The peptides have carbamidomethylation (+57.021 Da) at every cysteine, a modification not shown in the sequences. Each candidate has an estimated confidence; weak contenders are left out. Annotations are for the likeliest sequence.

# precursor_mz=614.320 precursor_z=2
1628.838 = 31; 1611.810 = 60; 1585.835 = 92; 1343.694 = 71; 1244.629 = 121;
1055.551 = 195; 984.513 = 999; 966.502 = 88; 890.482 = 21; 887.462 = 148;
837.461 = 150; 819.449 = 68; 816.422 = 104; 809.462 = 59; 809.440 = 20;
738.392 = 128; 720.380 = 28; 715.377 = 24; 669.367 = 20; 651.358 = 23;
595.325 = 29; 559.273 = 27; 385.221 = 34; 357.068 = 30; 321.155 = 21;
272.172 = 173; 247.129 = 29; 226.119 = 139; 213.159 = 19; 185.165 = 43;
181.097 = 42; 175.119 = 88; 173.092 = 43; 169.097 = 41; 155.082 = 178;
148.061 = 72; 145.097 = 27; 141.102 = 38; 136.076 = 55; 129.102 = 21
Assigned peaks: 148.061 y1; 247.129 y2; 559.273 y5; 715.377 y6; 816.422 y7; 887.462 y8; 984.513 y9; 1055.551 y10; 173.092 b2; 669.367 b7; 966.502 y9-H2O; 155.082 b2-H2O; 226.119 b3-H2O; 651.358 b7-H2O; 145.097 a2; 141.102 int(AP-CO); 169.097 int(AP)
Interpretation: ATAPATRPQSVE, probability 0.99
Modifications: none | Explained intensity: 61% | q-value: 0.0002 | Precursor neutral mass: 1226.625 Da | Stretches of unproven order: A1-T2, P8-S10

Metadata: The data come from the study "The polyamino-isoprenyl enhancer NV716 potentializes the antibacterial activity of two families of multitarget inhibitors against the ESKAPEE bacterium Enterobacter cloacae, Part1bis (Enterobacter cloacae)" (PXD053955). The specimen is from Enterobacter cloacae. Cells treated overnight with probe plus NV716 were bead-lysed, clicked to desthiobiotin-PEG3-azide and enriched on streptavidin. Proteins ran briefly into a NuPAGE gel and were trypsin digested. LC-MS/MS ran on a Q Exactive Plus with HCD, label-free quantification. Sample conditions: strain: ATCC 23355; material: cell lysate; extract: streptavidin enrichment of click-labelled proteins. Cleavage enzyme: trypsin. Instrument = Q Exactive Plus. Note that fragments of known charge are reported as if singly charged.